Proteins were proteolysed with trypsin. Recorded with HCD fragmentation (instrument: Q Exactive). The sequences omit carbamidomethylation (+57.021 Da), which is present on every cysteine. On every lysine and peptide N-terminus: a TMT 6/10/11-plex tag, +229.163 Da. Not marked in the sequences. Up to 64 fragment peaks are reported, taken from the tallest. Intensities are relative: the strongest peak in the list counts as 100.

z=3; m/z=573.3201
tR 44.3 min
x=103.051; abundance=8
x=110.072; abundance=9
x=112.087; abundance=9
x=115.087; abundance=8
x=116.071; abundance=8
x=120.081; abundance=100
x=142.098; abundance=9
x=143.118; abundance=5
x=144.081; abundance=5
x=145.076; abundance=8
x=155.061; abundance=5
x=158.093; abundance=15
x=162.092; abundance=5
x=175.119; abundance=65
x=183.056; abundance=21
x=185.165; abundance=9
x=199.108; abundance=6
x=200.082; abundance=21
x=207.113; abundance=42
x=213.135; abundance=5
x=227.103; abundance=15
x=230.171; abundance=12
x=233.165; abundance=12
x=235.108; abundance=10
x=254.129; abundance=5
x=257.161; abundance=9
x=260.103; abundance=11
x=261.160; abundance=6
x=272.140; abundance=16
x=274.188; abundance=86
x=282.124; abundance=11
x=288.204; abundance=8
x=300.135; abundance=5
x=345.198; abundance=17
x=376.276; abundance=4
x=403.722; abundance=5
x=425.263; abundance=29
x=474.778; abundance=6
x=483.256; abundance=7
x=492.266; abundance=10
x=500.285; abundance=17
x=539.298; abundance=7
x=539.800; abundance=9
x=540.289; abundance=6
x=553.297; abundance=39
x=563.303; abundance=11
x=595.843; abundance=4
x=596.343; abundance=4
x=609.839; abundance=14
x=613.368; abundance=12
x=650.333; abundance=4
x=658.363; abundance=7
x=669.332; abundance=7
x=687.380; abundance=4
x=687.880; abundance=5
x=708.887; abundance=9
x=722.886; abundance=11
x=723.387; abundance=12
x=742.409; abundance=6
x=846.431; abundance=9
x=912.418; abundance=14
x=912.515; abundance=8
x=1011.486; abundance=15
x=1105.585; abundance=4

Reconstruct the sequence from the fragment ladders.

Precursor at m/z 573.3201 and 3+, hence neutral mass 1716.938 Da.

Reading from the C-terminal end, the y series starts at water plus a proton (19.018):
y1 175.119: +156.101 = R
y2 274.188: +99.069 = V
y4 500.285: +226.097 = possibly E + P
y5 613.368: +113.083 = L/I
y6 742.409: +129.041 = E
y8 912.515: +170.106 = possibly A + V, or G + L/I
Subtracting the last y ion from MH+: 805.43 = a stretch of undetermined residues

b fragments, read from the N-terminus, starting with one proton (1.007):
b1 345.198: +344.191 = D with the terminal +229.16
b2 492.266: +147.068 = F
b3 563.303: +71.037 = A
b4 650.333: +87.030 = S
b 1105.585: +455.252 = a stretch of undetermined residues

From b 650.333, y 912.515 and the neutral mass: 156.11 = R

Result: DFASR[170.106 Da]EL[226.097 Da]VR, incomplete where a mass is shown. L is written for L/I.

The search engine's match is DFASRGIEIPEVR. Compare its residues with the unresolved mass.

170.106 = GI (calculated 170.106)
226.097 = PE (calculated 226.095)
Peptide mass: 1716.936 Da (calculated).

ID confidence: very strong, 99%
Marked peaks:
| m/z | ion |
|---|---|
| 175.119 | y1 |
| 274.188 | y2 |
| 500.285 | y4 |
| 613.368 | y5 |
| 742.409 | y6 |
| 912.515 | y8 |
| 687.380 | y12++ |
| 345.198 | b1 |
| 492.266 | b2 |
| 563.303 | b3 |
| 650.333 | b4 |
| 403.722 | b5++ |
| 1105.585 | b8 |
| 553.297 | b8++ |
| 609.839 | b9++ |
| 658.363 | b10++ |
| 722.886 | b11++ |
| 158.093 | y1-NH3 |
| 257.161 | y2-NH3 |
| 483.256 | y4-NH3 |
| 596.343 | y5-NH3 |
| 846.431 | b6-NH3 |
| 199.108 | int(PE-CO) |
| 227.103 | int(PE) |
| 112.087 | imm R-NH3 |
| 120.081 | imm F |
| 230.171 | tag ion |
| 687.880 | y12++ 13C |
| 723.387 | b11++ 13C |